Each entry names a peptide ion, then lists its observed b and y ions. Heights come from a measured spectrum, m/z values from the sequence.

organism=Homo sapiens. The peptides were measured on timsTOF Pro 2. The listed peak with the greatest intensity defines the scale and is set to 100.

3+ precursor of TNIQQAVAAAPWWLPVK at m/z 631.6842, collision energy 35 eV
```
343.234 (97) (y3)
498.787 (74) (y8++)
585.299 (100) (b5)
642.397 (58) (y5)
656.336 (54) (b6)
826.442 (71) (b8)
828.477 (28) (y6)
925.529 (47) (y7)
```

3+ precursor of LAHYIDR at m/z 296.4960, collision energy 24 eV
```
290.146 (14) (y2)
322.187 (7) (b3)
352.180 (19) (y5++)
387.698 (15) (y6++)
403.230 (27) (y3)
566.293 (100) (y4)
703.352 (30) (y5)
774.389 (1) (y6)
```

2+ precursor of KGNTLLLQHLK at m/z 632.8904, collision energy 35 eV
```
397.256 (59) (y3)
514.298 (67) (b5)
627.382 (60) (b6)
638.398 (65) (y5)
751.482 (67) (y6)
864.567 (66) (y7)
868.525 (100) (b8)
965.614 (49) (y8)
1005.584 (56) (b9)
1118.668 (61) (b10)
1136.679 (31) (y10)
```

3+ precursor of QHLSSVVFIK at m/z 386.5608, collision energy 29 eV
```
260.197 (100) (y2)
266.125 (80) (b2)
376.208 (83) (b7++)
379.209 (51) (b3)
407.265 (94) (y3)
466.241 (67) (b4)
506.334 (44) (y4)
553.273 (75) (b5)
605.402 (69) (y5)
779.466 (68) (y7)
```

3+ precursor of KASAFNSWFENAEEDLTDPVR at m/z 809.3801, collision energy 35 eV
```
358.208 (33) (b4)
371.240 (26) (y3)
446.719 (63) (b8++)
486.267 (87) (y4)
505.277 (32) (b5)
520.253 (46) (b9++)
537.259 (34) (y9++)
584.775 (25) (b10++)
587.315 (34) (y5)
619.320 (20) (b6)
629.799 (57) (y11++)
641.796 (34) (b11++)
677.315 (100) (b12++)
700.399 (10) (y6)
706.352 (47) (b7)
741.836 (36) (b13++)
815.426 (49) (y7)
863.871 (38) (b15++)
892.431 (31) (b8)
904.410 (35) (y15++)
920.413 (75) (b16++)
944.468 (62) (y8)
970.937 (33) (b17++)
1039.500 (18) (b9)
1073.511 (19) (y9)
1076.977 (43) (b19++)
1126.511 (25) (b20++)
1144.548 (31) (y10)
1168.542 (15) (b10)
1258.591 (24) (y11)
1353.622 (24) (b12)
1387.634 (12) (y12)
1482.665 (26) (b13)
1611.707 (4) (b14)
```